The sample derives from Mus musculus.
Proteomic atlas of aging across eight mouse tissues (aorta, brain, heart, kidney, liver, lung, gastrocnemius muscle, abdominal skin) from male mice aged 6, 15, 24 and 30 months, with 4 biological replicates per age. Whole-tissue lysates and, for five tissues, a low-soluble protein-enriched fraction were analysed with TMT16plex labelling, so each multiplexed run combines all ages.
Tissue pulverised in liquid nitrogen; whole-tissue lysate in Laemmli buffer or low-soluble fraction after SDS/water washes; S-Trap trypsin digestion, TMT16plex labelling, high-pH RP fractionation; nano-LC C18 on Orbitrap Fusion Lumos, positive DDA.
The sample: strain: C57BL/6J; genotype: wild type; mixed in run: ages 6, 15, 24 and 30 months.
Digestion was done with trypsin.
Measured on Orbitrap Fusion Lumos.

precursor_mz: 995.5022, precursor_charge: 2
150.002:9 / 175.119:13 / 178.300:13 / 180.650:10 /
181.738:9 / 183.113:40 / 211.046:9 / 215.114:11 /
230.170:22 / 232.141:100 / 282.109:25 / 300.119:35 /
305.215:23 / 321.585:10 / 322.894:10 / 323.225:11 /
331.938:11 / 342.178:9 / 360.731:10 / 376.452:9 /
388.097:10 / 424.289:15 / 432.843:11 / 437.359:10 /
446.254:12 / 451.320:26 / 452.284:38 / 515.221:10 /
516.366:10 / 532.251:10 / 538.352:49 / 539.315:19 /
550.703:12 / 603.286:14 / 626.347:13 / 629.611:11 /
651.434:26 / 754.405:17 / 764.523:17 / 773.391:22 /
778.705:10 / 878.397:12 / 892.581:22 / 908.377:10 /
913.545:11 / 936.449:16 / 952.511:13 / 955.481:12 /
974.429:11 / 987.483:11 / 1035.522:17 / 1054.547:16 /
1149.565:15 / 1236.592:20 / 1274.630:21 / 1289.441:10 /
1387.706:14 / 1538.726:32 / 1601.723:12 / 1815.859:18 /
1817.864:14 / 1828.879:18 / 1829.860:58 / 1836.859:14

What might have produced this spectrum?
(tmtpro)-FSSQSNVYGLAGGADGR
Estimated confidence: 0.99

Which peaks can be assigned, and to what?
y2	232.141
b1	452.284
y16	1538.726
cleaved tag	305.215
y9	773.391
b9	1274.630
y13	1236.592
b2	539.315
y11	1035.522
b4	754.405
y10	936.449
b7	1054.547
a1	424.289
y12	1149.565
b10	1387.706
y7	603.286
y1	175.119
b3	626.347
b6	955.481
y2-NH3	215.114
y6	532.251
y6-NH3	515.221

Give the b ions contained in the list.
b1, b2, b3, b4, b6, b7, b9 and b10.